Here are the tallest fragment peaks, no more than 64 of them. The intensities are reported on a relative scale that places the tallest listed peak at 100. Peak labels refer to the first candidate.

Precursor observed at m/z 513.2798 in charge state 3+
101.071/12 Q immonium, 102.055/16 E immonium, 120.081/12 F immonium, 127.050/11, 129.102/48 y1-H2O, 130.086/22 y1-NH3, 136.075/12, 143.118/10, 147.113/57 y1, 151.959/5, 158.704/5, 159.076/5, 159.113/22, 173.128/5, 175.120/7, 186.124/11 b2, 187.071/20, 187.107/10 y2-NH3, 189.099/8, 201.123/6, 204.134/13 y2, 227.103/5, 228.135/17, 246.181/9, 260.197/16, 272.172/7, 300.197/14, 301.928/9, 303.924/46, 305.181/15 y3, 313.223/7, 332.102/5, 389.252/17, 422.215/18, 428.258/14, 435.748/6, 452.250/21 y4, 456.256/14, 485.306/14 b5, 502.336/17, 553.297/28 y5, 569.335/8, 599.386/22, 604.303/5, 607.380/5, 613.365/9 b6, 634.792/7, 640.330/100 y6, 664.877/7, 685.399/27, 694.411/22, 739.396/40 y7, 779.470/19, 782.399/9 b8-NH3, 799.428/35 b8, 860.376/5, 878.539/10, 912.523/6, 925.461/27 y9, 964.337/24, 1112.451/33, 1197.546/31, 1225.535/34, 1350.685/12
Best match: GKLSVQGEVSTFTGK (99%)
PTMs: none | Monoisotopic mass: 1536.8148 Da | Error: +1.8 ppm | Matched intensity: 45% | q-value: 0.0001 | Protein: Malectin (MLEC, Q14165) | Location: 176-190 | Protein's organism: Homo sapiens | Neutral mass: 1536.818 Da | Stretches of unproven order: G1-K2, L3-V5, G7-E8

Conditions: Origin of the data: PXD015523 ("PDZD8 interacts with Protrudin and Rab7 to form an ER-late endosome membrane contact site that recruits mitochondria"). Sample origin: Homo sapiens. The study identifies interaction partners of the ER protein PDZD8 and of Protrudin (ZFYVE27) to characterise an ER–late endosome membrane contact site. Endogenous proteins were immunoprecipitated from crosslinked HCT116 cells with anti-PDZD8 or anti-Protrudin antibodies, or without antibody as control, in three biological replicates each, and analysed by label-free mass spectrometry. Recorded for this sample: strain: HCT116; material: cells; treatment: DSP crosslinking; extract: immunoprecipitation, on-bead tryptic digest. The digesting enzyme was trypsin. The instrument was Q Exactive Plus. The software merged each recognised isotope cluster into one peak at charge 1.